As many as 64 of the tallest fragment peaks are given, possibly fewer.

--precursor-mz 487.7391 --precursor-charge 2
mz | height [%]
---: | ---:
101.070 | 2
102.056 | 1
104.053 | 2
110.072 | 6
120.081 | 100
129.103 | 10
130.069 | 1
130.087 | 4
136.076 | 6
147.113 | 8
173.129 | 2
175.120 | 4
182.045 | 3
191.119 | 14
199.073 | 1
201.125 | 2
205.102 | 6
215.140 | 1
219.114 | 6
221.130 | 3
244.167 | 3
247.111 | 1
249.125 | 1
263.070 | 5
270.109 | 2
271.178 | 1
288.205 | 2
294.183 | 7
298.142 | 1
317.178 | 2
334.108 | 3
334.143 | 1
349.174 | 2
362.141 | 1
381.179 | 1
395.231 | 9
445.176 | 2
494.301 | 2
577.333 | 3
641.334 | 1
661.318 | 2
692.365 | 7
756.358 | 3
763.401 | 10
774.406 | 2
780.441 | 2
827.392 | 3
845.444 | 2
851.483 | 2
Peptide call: FADM[Oxidation]VTFK
Estimated probability: 99%
Runners-up: nothing close
PTMs: oxidation on M4; Monoisotopic mass: 973.4579 Da; Error: +5.9 ppm; Share of listed intensity explained: 78%; Protein: OmpA-like domain-containing protein (HMPREF9195_00885, A0AA87NSX2)
Ion assignments: M immonium (104.053), F immonium (120.081), y1-H2O+ (129.103), y1-NH3+ (130.087), y1+ (147.113), VT-CO internal (173.129), a2+ (191.119), VT internal (201.125), b2+ (219.114), TF-CO internal (221.130), M[Oxidation]V internal (247.111), TF internal (249.125), DM[Oxidation] internal (263.070), y2+ (294.183), ADM[Oxidation] internal (334.108), b3+ (334.143), DM[Oxidation]V internal (362.141), y3+ (395.231), y4+ (494.301), y5+ (641.334), y6-CH4SO+ (692.365), y6+ (756.358), y7-CH4SO+ (763.401), y7+ (827.392)

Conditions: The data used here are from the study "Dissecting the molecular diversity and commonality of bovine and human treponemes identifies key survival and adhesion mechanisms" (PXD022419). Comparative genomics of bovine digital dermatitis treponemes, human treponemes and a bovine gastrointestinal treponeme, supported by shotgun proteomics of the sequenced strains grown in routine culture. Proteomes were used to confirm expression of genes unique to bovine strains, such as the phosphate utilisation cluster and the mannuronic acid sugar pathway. Sample conditions: organism: Treponema sp. T19; material: cell pellet. The enzyme used for digestion was trypsin. Source instrument: Q Exactive.